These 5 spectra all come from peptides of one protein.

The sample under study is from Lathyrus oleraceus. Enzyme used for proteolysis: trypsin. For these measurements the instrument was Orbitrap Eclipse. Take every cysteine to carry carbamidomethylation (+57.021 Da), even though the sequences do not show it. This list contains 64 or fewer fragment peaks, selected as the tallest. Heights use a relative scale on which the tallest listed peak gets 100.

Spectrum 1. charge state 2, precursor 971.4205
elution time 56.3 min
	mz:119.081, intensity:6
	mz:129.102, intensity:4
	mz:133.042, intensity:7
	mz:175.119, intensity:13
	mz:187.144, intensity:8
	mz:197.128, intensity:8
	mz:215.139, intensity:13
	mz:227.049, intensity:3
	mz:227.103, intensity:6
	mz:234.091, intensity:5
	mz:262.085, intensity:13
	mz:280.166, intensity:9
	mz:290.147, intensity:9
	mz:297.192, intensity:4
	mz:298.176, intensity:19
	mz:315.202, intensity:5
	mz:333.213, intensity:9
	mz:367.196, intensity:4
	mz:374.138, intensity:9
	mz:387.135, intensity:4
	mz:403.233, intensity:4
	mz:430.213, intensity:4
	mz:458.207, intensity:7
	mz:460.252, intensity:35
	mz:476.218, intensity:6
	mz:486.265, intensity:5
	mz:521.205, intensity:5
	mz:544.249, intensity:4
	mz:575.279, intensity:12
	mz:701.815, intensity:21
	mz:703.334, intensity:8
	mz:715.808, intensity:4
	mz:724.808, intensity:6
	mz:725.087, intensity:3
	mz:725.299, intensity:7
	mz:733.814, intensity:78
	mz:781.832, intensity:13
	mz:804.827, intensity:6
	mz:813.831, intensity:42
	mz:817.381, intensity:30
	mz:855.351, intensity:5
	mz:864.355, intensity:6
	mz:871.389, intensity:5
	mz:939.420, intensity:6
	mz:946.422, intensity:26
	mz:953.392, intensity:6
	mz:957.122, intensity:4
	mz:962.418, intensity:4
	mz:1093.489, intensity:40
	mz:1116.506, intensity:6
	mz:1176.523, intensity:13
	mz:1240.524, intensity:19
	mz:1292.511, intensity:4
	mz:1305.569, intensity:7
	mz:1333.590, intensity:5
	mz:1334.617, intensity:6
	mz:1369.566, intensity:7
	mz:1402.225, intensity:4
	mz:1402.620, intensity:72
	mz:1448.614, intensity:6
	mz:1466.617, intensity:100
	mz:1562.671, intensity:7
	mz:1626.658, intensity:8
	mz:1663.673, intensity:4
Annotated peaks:
m/z 175.119: y1
m/z 290.147: y2
m/z 403.233: y3
m/z 460.252: y4
m/z 575.279: y5
m/z 703.334: y6
m/z 817.381: y7
m/z 946.422: y8
m/z 1093.489: y9
m/z 1240.524: y10
m/z 1369.566: y11
m/z 1466.617: y12
m/z 733.814: y12^2
m/z 1626.658: y13
m/z 813.831: y13^2
m/z 864.355: y14^2
m/z 215.139: b2
m/z 476.218: b4
m/z 1176.523: y10-64
m/z 1305.569: y11-64
m/z 1402.620: y12-64
m/z 1448.614: y12-18
m/z 701.815: y12-64^2
m/z 724.808: y12-18^2
m/z 725.299: y12-17^2
m/z 781.832: y13-64^2
m/z 804.827: y13-18^2
m/z 855.351: y14-18^2
m/z 197.128: b2-18
m/z 298.176: b3-18
m/z 458.207: b4-18
m/z 187.144: a2
m/z 939.420: parent-64^2
m/z 962.418: parent-18^2
m/z 227.103: int(PE)
m/z 234.091: int(TC-28)
m/z 262.085: int(TC)
m/z 374.138: int(PEM(ox))
m/z 387.135: int(CPE)
m/z 521.205: int(PEM(ox)F)
m/z 133.042: immonium C(cam)
Best match: ITTCPEM(ox)FENQDGLDR - 0.99

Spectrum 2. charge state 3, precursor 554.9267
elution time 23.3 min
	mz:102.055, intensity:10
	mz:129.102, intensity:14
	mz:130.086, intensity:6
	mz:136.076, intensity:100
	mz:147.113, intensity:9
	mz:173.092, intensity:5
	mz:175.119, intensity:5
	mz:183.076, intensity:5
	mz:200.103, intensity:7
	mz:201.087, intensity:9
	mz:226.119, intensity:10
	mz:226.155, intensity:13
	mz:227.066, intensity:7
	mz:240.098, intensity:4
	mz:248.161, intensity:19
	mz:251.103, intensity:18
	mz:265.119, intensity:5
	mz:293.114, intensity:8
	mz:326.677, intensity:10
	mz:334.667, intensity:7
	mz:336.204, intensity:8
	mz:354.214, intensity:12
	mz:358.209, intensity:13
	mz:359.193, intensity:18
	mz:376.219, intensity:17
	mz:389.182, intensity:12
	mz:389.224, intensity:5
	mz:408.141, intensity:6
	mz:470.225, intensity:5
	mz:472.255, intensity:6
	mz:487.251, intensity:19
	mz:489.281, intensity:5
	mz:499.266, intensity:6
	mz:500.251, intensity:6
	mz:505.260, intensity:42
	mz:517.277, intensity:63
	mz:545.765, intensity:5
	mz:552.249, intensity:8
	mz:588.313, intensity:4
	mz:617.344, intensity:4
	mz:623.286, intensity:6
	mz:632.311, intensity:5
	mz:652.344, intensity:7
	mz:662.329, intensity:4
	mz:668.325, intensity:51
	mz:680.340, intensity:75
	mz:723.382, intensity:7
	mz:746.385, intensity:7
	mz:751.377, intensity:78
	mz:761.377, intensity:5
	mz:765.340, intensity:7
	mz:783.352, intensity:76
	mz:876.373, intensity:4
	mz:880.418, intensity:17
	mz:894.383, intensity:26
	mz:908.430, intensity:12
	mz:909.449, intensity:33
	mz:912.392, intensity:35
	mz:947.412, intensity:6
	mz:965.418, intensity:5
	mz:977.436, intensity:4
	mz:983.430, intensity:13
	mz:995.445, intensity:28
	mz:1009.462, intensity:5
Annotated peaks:
m/z 147.113: y1
m/z 248.161: y2
m/z 376.219: y3
m/z 505.260: y4
m/z 668.325: y5
m/z 334.667: y5^2
m/z 783.352: y6
m/z 912.392: y7
m/z 983.430: y8
m/z 226.155: b2
m/z 354.214: b3
m/z 517.277: b4
m/z 680.340: b5
m/z 751.377: b6
m/z 880.418: b7
m/z 995.445: b8
m/z 129.102: y1-18
m/z 130.086: y1-17
m/z 358.209: y3-18
m/z 359.193: y3-17
m/z 487.251: y4-18
m/z 765.340: y6-18
m/z 894.383: y7-18
m/z 965.418: y8-18
m/z 336.204: b3-18
m/z 499.266: b4-18
m/z 500.251: b4-17
m/z 662.329: b5-18
m/z 977.436: b8-18
m/z 489.281: a4
m/z 652.344: a5
m/z 723.382: a6
m/z 173.092: int(AE-28)
m/z 183.076: int(AE-18)
m/z 201.087: int(AE)
m/z 226.119: int(PQ)
m/z 265.119: int(YE-28)
m/z 293.114: int(YE)
m/z 389.182: int(PQY)
m/z 408.141: int(EDY)
m/z 552.249: int(PQYY)
m/z 623.286: int(PQYYA)
m/z 102.055: immonium E
m/z 136.076: immonium Y
Best match: KPQYYAEDYEQTK - 0.99

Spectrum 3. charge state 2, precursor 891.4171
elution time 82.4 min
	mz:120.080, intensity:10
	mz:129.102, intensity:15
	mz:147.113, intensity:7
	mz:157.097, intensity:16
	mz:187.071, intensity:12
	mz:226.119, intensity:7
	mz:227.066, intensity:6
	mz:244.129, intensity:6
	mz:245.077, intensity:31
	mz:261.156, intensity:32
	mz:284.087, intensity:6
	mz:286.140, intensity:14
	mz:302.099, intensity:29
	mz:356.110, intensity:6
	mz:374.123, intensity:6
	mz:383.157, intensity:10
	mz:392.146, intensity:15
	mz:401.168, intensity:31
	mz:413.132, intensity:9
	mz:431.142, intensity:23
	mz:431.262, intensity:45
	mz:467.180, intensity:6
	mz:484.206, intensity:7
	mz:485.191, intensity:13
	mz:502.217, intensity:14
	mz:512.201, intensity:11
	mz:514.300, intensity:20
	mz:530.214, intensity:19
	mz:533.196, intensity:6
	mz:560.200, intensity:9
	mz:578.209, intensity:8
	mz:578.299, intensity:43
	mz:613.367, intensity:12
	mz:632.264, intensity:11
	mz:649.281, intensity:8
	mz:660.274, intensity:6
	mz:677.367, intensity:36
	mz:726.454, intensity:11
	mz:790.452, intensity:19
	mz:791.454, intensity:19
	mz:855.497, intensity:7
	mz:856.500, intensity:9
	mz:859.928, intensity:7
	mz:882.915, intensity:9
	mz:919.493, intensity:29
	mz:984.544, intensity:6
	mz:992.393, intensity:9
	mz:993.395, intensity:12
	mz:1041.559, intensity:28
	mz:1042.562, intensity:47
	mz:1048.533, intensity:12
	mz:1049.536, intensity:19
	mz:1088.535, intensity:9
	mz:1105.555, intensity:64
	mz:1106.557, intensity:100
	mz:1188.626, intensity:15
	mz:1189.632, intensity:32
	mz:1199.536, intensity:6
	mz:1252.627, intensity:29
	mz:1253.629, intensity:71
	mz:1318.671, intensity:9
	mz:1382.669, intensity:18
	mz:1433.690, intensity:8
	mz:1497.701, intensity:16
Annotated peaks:
m/z 147.113: y1
m/z 261.156: y2
m/z 431.262: y4
m/z 578.299: y5
m/z 677.367: y6
m/z 790.452: y7
m/z 919.493: y8
m/z 1048.533: y9
m/z 1105.555: y10
m/z 1252.627: y11
m/z 157.097: b2
m/z 286.140: b3
m/z 401.168: b4
m/z 530.214: b5
m/z 992.393: b9
m/z 244.129: y2-17
m/z 514.300: y5-64
m/z 613.367: y6-64
m/z 726.454: y7-64
m/z 855.497: y8-64
m/z 984.544: y9-64
m/z 1041.559: y10-64
m/z 1088.535: y10-17
m/z 1188.626: y11-64
m/z 383.157: b4-18
m/z 512.201: b5-18
m/z 129.102: a2
m/z 502.217: a5
m/z 187.071: int(GE)
m/z 227.066: int(ED-18)
m/z 245.077: int(ED)
m/z 284.087: int(GED-18)
m/z 302.099: int(GED)
m/z 356.110: int(EDE-18)
m/z 374.123: int(EDE)
m/z 392.146: int(DEF)
m/z 431.142: int(GEDE)
m/z 120.080: immonium F
m/z 791.454: y7+i
Best match: VGEDEFGEEIVM(ox)GLNK - 0.99

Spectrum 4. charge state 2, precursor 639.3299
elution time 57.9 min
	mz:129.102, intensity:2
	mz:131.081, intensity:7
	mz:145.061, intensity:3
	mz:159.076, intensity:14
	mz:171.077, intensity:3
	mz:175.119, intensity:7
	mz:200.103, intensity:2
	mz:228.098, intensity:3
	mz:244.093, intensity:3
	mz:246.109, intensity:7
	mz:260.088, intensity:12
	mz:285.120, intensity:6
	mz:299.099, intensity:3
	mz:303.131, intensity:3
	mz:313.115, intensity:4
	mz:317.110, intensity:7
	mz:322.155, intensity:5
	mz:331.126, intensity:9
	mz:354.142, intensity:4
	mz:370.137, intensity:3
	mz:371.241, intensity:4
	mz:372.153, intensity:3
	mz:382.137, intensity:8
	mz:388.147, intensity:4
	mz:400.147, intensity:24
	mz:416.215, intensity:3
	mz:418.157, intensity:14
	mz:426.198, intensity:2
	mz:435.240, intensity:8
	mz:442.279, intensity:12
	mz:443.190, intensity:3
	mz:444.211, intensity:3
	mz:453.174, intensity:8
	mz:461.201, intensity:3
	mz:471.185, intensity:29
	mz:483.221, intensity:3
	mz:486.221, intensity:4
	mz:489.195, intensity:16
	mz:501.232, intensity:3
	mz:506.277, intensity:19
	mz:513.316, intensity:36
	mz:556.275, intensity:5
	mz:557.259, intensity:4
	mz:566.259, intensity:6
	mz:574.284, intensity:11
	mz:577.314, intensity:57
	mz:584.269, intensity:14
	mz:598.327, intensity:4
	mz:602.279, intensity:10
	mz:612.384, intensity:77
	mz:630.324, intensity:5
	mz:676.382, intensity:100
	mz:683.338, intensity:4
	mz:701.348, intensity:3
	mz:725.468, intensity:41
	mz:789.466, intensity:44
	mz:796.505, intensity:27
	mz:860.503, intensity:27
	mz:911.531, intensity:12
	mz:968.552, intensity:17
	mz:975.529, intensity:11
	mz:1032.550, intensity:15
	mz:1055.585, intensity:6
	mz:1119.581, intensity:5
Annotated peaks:
m/z 175.119: y1
m/z 322.155: y2
m/z 435.240: y3
m/z 506.277: y4
m/z 577.314: y5
m/z 676.382: y6
m/z 789.466: y7
m/z 860.503: y8
m/z 975.529: y9
m/z 1032.550: y10
m/z 1119.581: y11
m/z 159.076: b2
m/z 246.109: b3
m/z 303.131: b4
m/z 418.157: b5
m/z 489.195: b6
m/z 602.279: b7
m/z 701.348: b8
m/z 371.241: y3-64
m/z 442.279: y4-64
m/z 513.316: y5-64
m/z 612.384: y6-64
m/z 725.468: y7-64
m/z 796.505: y8-64
m/z 911.531: y9-64
m/z 968.552: y10-64
m/z 1055.585: y11-64
m/z 228.098: b3-18
m/z 285.120: b4-18
m/z 400.147: b5-18
m/z 471.185: b6-18
m/z 584.269: b7-18
m/z 683.338: b8-18
m/z 131.081: a2
m/z 461.201: a6
m/z 574.284: a7
m/z 630.324: parent-18^2
m/z 145.061: int(GS)
m/z 244.093: int(GDA)
m/z 260.088: int(SGD)
m/z 317.110: int(GSGD)
m/z 331.126: int(SGDA)
Best match: TGSGDAIVAAIM(ox)R - 0.99

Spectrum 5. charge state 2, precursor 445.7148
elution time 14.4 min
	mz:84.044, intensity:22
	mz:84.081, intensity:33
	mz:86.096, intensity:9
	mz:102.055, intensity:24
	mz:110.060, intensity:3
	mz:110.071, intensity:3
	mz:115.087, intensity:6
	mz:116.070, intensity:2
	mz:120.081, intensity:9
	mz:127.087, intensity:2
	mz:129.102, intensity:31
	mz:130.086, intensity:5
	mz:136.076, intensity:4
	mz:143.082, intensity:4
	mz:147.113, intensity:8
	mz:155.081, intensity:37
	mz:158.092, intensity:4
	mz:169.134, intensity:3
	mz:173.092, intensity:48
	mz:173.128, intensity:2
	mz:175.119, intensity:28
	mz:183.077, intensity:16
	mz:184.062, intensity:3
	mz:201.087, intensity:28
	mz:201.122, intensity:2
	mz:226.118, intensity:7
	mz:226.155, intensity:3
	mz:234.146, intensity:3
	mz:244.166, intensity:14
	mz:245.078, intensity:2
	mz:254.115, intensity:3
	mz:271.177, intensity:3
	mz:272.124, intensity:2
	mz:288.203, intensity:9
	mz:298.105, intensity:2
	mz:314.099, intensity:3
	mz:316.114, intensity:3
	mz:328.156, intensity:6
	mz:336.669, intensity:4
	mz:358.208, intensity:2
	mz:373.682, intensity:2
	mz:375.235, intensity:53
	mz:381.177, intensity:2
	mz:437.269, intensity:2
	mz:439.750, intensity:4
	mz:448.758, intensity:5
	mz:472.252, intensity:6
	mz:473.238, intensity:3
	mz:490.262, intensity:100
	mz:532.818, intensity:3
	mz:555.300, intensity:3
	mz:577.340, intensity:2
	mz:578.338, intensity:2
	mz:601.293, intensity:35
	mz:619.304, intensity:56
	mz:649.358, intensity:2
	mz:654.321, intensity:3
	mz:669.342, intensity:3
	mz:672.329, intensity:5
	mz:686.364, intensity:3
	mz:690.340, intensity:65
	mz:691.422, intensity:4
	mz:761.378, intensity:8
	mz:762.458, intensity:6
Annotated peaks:
m/z 175.119: y1
m/z 288.203: y2
m/z 375.235: y3
m/z 490.262: y4
m/z 619.304: y5
m/z 690.340: y6
m/z 761.378: y7
m/z 201.087: b2
m/z 272.124: b3
m/z 158.092: y1-17
m/z 271.177: y2-17
m/z 358.208: y3-17
m/z 472.252: y4-18
m/z 473.238: y4-17
m/z 601.293: y5-18
m/z 672.329: y6-18
m/z 336.669: y6-18^2
m/z 183.077: b2-18
m/z 254.115: b3-18
m/z 102.055: a1
m/z 173.092: a2
m/z 115.087: int(AA-28)
m/z 143.082: int(AA)
m/z 173.128: int(SL-28)
m/z 201.122: int(SL)
m/z 245.078: int(ED)
m/z 298.105: int(AED-18)
m/z 316.114: int(AED)
m/z 84.044: immonium E-18
m/z 86.096: immonium L/I
Best match: EAAEDSLR - 0.99

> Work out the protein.
Fructokinase-like 1 (KIW84_076637, A0A9D5A3R4, Pisum sativum).

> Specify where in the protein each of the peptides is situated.
VGEDEFGEEIVMGLNK (164-179), EAAEDSLR (216-223), KPQYYAEDYEQTK (322-334), TGSGDAIVAAIMR (394-406), ITTCPEMFENQDGLDR (408-423).

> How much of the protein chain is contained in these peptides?
Covered residues: 66/464 (14%).